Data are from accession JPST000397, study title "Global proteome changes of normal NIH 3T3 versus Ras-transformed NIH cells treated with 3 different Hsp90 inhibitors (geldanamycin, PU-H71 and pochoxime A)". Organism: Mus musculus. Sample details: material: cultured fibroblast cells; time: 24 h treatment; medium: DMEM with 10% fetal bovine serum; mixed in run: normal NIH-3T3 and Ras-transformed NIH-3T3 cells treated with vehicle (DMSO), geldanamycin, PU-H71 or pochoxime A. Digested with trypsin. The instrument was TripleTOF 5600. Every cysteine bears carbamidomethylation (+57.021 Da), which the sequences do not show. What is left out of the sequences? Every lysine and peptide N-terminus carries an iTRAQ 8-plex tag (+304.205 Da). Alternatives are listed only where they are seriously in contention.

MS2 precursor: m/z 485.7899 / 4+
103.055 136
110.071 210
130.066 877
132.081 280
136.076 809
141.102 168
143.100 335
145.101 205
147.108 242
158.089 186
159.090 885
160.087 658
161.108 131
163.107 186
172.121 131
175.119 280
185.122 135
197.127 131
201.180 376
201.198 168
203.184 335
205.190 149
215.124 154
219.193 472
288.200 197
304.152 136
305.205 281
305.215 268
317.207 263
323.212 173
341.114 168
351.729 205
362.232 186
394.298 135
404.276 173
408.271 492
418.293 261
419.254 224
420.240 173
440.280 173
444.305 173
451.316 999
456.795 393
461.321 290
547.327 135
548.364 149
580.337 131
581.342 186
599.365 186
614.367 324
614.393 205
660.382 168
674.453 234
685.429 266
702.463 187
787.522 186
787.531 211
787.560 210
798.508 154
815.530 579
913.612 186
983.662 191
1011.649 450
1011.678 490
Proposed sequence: RLQLPVWEYK - high, 90%
Mods: only the fixed ones
Monoisotopic mass: 1939.1505 Da
Explained intensity: 37%
Cleavages seen: 8 of 9
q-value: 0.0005
Protein: ATP-dependent RNA helicase DHX15 (Dhx15, O35286)
Position in protein: 134-143
Order not shown by the fragments: L2-Q3
Ions assigned: 136.076 [immonium Y], 159.090 [immonium W], 351.729 [b3++], 408.271 [b4++], 451.316 [y1], 456.795 [b5++], 461.321 [b1], 599.365 [b7++], 614.393 [y2], 674.453 [a3], 685.429 [b3-NH3], 702.463 [b3], 798.508 [b4-NH3], 815.530 [b4], 983.662 [a6], 1011.649 [b6]